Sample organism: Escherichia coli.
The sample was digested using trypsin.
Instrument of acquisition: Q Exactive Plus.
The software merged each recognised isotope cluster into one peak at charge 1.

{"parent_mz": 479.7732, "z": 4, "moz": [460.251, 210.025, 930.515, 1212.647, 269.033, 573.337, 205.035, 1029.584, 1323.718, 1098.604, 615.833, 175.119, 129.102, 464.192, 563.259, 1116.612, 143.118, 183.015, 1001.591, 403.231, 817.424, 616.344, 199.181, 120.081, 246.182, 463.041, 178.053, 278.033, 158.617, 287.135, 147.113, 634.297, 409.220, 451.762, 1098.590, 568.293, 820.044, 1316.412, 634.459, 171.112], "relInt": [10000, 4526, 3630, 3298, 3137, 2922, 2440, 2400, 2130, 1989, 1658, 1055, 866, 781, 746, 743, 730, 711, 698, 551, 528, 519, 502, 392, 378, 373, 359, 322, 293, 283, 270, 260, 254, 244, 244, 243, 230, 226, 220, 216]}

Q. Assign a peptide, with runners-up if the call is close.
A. {"AVTAHHTVLVSNIIGVER": "99%"}

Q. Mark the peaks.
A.
a2 143.118
b2 171.112
y1 175.119
y2-NH3 287.135
y3 403.231
b8++ 409.220
y4 460.251
y5 573.337
b12++ 615.833
b8 817.424
b9 930.515
a10 1001.591
b10 1029.584
b11-H2O 1098.604
b11 1116.612
b12-H2O 1212.647

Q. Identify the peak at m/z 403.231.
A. The ion at m/z 403.231 is y3, corresponding to the last 3 residues (VER), charge 1+.

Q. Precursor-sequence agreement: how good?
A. From the calculated m/z, 479.7733, an error of -0.1 ppm follows.